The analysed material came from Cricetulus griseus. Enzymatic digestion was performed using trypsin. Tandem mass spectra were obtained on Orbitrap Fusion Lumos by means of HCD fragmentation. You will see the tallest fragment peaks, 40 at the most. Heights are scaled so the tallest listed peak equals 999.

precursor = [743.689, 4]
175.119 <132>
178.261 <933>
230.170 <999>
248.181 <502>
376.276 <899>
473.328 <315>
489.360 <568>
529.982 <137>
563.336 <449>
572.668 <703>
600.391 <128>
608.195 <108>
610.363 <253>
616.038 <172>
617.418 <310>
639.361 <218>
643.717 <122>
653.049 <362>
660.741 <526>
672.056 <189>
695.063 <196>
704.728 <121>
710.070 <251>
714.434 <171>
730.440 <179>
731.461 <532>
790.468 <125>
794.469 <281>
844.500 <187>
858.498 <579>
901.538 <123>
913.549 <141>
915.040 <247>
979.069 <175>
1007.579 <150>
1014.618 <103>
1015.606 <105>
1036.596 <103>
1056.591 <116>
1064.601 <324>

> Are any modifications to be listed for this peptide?
Yes, it carries a TMT 6/10/11-plex tag on the N-terminus, a TMT 6/10/11-plex tag on K2, a TMT 6/10/11-plex tag on K4 and a TMT 6/10/11-plex tag on K17.

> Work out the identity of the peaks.
376.276: y(1) +K[TMT6plex], 489.360: y(2) +L, 617.418: y(3) +Q, 731.461: y(4) +N, 1015.606: y(7) +GNI, 730.440: b(6) 2+, 794.469: b(7) 2+ +Q, 529.982: b(7) 3+, 858.498: b(8) 2+ +Q, 572.668: b(8) 3+, 915.040: b(9) 2+ +L, 610.363: b(9) 3+, 979.069: b(10) 2+ +Q, 653.049: b(10) 3+, 1007.579: b(11) 2+ +G, 672.056: b(11) 3+, 1064.601: b(12) 2+ +N, 710.070: b(12) 3+, 600.391: y(3)-NH3, 714.434: y(4)-NH3, 230.170: intact tag

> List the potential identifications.
[TMT6plex]-QK[TMT6plex]EK[TMT6plex]EEQQLQGNINQLK[TMT6plex] (secure)

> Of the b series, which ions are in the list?
b6, b7, b8, b9, b10, b11 and b12.

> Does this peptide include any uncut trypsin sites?
Missed cleavages: 2; C-terminal to K2 and K4.

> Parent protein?
Early endosome antigen 1 (LOC100758601, A0A8C2LK40), residues 949 to 965; number of other genes with the same peptide: 1.

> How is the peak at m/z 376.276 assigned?
That peak, m/z 376.276, is y(1): the last residue (K), charge 1+.